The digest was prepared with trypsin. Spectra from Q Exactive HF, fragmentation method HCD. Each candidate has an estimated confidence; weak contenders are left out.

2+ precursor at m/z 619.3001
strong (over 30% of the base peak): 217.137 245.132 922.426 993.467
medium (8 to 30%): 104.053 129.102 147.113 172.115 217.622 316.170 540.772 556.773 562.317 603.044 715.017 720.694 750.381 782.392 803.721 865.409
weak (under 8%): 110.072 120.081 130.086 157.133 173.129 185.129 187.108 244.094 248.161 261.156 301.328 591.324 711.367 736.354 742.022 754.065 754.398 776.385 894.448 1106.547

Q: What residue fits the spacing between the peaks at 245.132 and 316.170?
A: The gap equals 71.038 and corresponds to alanine (A), which has a residue mass of 71.037.

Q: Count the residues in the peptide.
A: The peptide has 12 residues.

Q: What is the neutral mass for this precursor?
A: 1236.586 Da, where the mass equals 2 times (m/z − 1.00728).

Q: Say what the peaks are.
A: 104.053 [imm. M] | 129.102 [y1-H2O] | 130.086 [y1-NH3] | 147.113 [y1] | 157.133 [internal-LA-CO] | 185.129 [internal-LA] | 217.137 [a2] | 244.094 [internal-AGD] | 245.132 [b2] | 248.161 [y2] | 316.170 [b3] | 562.317 [y5] | 750.381 [y7] | 865.409 [y8] | 922.426 [y9] | 993.467 [y10] | 1106.547 [y11]

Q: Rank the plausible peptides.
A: MLAGDGMSQVTK 0.99

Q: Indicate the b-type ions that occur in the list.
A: b2 and b3.

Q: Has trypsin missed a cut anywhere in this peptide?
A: Missed sites: 0.